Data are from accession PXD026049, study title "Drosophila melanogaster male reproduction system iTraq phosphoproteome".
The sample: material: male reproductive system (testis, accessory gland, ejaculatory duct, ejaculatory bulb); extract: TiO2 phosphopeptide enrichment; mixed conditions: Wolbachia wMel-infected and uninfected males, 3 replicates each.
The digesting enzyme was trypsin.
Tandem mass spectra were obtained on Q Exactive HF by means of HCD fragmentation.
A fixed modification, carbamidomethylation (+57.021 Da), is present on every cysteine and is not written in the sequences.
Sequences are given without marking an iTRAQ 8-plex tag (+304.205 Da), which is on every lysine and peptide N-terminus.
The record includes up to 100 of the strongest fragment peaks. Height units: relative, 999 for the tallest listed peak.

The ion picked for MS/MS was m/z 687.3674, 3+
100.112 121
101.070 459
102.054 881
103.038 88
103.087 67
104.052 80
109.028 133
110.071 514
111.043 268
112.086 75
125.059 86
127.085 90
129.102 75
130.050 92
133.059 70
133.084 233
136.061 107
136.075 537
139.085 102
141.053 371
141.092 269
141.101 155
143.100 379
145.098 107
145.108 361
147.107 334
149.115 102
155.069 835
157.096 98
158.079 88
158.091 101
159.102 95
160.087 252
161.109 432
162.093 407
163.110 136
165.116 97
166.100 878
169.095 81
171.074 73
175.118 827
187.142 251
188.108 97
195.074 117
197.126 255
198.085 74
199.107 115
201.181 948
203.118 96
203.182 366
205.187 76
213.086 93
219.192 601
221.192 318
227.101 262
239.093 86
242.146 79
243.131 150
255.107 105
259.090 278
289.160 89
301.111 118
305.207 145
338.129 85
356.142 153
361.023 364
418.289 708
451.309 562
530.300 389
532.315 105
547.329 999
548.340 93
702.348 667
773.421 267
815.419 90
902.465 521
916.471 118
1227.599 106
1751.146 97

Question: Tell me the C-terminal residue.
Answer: Arginine, written R.

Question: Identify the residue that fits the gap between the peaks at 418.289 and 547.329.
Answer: Difference 129.040, in line with glutamate (E) (residue mass 129.043).

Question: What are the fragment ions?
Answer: y1 +R 175.118 | y2 +N 289.160 | y4 +QI 530.300 | y6 +GD 702.348 | y7 +L 815.419 | y8 +T 916.471 | b1 +L 418.289 | b2 +E 547.329 | b4 +PE 773.421 | b5 +E 902.465 | y1-NH3 158.091 | GDQ internal 301.111 | EPE-H2O internal 338.129 | EPE internal 356.142 | imm(Q) 101.070 | imm(E) 102.054 | imm(R-NH3) 112.086 | intact tag 305.207

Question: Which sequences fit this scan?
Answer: LEPEEIETLGDQINR
Posterior probability: 99%

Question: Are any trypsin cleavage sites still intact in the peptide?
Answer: None present.

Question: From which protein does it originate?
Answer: Laminin subunit beta-1 (LanB1, P11046), residues 1537 to 1551.

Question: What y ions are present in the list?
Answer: y1, y2, y4, y6, y7 and y8.